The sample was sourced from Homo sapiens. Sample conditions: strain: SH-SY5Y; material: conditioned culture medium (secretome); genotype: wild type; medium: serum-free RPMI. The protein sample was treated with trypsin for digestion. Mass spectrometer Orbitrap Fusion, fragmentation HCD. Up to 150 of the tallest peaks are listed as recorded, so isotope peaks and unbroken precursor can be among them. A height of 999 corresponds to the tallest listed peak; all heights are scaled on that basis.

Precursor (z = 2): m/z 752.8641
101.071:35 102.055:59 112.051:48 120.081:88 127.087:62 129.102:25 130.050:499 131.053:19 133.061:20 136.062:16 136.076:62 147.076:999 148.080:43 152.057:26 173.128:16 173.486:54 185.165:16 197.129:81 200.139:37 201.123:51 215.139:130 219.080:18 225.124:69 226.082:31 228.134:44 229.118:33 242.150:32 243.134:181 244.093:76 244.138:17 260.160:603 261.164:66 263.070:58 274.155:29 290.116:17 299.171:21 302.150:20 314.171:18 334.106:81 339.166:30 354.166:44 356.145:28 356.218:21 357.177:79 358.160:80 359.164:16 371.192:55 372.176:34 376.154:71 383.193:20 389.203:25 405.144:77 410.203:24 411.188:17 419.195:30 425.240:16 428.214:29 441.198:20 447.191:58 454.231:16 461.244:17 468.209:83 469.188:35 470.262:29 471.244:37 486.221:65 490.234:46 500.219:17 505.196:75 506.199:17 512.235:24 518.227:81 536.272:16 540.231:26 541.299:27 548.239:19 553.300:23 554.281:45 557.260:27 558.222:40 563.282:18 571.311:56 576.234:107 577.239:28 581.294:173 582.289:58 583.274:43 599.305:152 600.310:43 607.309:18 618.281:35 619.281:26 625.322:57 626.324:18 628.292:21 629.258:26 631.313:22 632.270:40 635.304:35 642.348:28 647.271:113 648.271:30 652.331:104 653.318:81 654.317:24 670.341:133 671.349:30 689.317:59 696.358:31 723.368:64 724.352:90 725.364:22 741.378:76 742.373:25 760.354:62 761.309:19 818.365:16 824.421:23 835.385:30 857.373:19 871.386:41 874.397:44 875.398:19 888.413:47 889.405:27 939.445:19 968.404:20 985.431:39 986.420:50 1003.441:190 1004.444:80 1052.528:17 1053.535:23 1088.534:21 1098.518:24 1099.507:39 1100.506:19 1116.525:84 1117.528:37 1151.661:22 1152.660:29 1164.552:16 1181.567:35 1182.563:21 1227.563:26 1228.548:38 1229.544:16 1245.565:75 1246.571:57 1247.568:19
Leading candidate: ELENLAAM(ox)DLELQ (confidence 99%)
Formula: C63H105N15O25S
Calculated mass: 1503.7127 Da
Share of listed intensity explained: 74%
Protein's organism: Homo sapiens
Peptide ends: one end was not made by the enzyme
Order not shown by the fragments: E1-L2
Assigned peaks:
* 101.071 = immonium Q
* 102.055 = a1
* 130.050 = y1-NH3
* 131.053 = y1-NH3 13C
* 147.076 = y1
* 148.080 = y1 13C
* 200.139 = internal NL-CO
* 201.123 = internal DL-CO
* 215.139 = a2
* 219.080 = internal AM(ox)
* 225.124 = b2-H2O
* 226.082 = internal EN-H2O
* 228.134 = internal NL
* 229.118 = internal DL
* 242.150 = y2-H2O
* 243.134 = b2
* 244.093 = internal EN
* 244.138 = b2 13C
* 260.160 = y2
* 261.164 = y2 13C
* 263.070 = internal M(ox)D
* 290.116 = internal AAM(ox)
* 299.171 = internal NLA
* 334.106 = internal AM(ox)D
* 339.166 = internal LEN-H2O
* 354.166 = b3-H2O
* 356.218 = internal LEL
* 357.177 = internal LEN
* 358.160 = internal DLE
* 359.164 = internal DLE 13C
* 371.192 = y3-H2O
* 372.176 = b3
* 376.154 = internal M(ox)DL
* 389.203 = y3
* 405.144 = internal AAM(ox)D
* 428.214 = internal ENLA
* 447.191 = internal AM(ox)DL
* 468.209 = b4-H2O
* 469.188 = b4-NH3
* 470.262 = internal LENL
* 471.244 = internal DLEL
* 486.221 = b4
* 505.196 = internal M(ox)DLE
* 506.199 = internal M(ox)DLE 13C
* 571.311 = a5
* 581.294 = b5-H2O
* 599.305 = b5
* 600.310 = b5 13C
* 642.348 = a6
* 652.331 = b6-H2O
* 653.318 = b6-NH3
* 654.317 = b6-NH3 13C
* 670.341 = b6
* 671.349 = b6 13C
* 723.368 = b7-H2O
* 724.352 = b7-NH3
* 741.378 = b7
* 818.365 = y7-NH3
* 824.421 = b8-CH4SO
* 835.385 = y7
* 871.386 = b8-NH3
* 888.413 = b8
* 889.405 = y8-NH3
* 939.445 = b9-CH4SO
* 985.431 = b9-H2O
* 986.420 = b9-NH3
* 1003.441 = b9
* 1004.444 = b9 13C
* 1052.528 = b10-CH4SO
* 1088.534 = a10
* 1098.518 = b10-H2O
* 1099.507 = b10-NH3
* 1100.506 = b10-NH3 13C
* 1116.525 = b10
* 1117.528 = b10 13C
* 1181.567 = b11-CH4SO
* 1182.563 = b11-CH4SO 13C
* 1227.563 = b11-H2O
* 1228.548 = b11-NH3
* 1229.544 = b11-NH3 13C
* 1245.565 = b11
* 1246.571 = b11 13C
* 1247.568 = b11 13C2